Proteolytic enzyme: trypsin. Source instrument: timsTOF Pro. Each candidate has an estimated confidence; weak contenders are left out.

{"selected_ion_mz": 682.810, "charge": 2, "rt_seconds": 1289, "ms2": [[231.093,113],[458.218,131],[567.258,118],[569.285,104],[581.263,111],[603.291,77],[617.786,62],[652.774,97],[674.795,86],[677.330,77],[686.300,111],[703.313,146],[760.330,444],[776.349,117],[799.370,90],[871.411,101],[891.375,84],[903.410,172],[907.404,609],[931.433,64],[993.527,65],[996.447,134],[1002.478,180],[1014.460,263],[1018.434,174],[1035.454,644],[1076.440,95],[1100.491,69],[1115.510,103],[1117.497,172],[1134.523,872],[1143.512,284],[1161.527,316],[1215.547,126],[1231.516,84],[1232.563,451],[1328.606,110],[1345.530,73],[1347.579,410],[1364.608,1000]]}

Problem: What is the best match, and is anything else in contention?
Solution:
1. TEVQFGHAGSFAN: very high, 99%

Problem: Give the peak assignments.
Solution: b_2 = 231.093, b_4 = 458.218, b_11^2 = 581.263, y_7 = 703.313, y_8 = 760.330, b_7 = 799.370, y_9 = 907.404, b_10-H2O = 996.447, b_10 = 1014.460, y_10-NH3 = 1018.434, y_10 = 1035.454, y_11-NH3 = 1117.497, y_11 = 1134.523, b_11-H2O = 1143.512, b_11 = 1161.527, b_12-NH3 = 1215.547, b_12 = 1232.563, precursor = 1364.608

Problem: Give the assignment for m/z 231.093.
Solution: The ion b_2 accounts for m/z 231.093: the first 2 residues (TE), charge 1+.

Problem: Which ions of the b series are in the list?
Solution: b2, b4, b7, b10, b11 and b12.